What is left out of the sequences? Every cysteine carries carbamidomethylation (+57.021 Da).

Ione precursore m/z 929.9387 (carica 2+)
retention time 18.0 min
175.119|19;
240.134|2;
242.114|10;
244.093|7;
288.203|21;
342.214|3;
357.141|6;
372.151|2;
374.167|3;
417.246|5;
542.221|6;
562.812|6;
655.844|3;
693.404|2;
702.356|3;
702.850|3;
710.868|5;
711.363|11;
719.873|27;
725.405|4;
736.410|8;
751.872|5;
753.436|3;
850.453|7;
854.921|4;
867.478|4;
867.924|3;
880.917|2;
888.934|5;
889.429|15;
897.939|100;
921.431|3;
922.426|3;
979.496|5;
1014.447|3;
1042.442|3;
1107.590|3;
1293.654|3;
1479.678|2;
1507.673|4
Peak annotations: 175.119 = y1 | 242.114 = b2 | 288.203 = y2 | 357.141 = b3 | 372.151 = internal QDQ | 417.246 = y3 | 542.221 = b5 | 719.873 = y12-CH4SO^2+ | 751.872 = y12^2+ | 753.436 = y6-CH4SO | 867.478 = y7-CH4SO | 897.939 = prec-CH4SO^2+ | 921.431 = prec-NH3^2+ | 1014.447 = a9 | 1042.442 = b9 | 1507.673 = b13-CH4SO
Best match: [Acetyl]-AQDQGEKENPM[Oxidation]RELR 99%
Elemental formula: C74H123N25O29S; Calculated monoisotopic mass: 1857.8639 Da; Share of listed intensity explained: 67%; Backbone bonds with an ion: 7 of 14; Observed mass: 1857.863 Da; Order not fixed by the main ion series: A1-Q2, Q4-G5, E6-N9, P10-R12

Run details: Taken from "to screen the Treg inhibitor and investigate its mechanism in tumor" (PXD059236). The sample is from Homo sapiens. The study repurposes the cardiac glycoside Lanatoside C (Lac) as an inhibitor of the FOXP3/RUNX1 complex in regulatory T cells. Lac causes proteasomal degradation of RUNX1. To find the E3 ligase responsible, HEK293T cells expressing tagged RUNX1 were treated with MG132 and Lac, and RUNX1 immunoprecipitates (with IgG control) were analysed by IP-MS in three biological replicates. Sample details: strain: HEK293T expressing RUNX1-Clu-Myc; genotype: overexpression of RUNX1-Clu-Myc; treatment: MG132 then Lanatoside C; dose: MG132 5 µM; time: MG132 1 h, then Lanatoside C 6 h. The protease here was trypsin. Spectra from Orbitrap Fusion Lumos, fragmentation method HCD.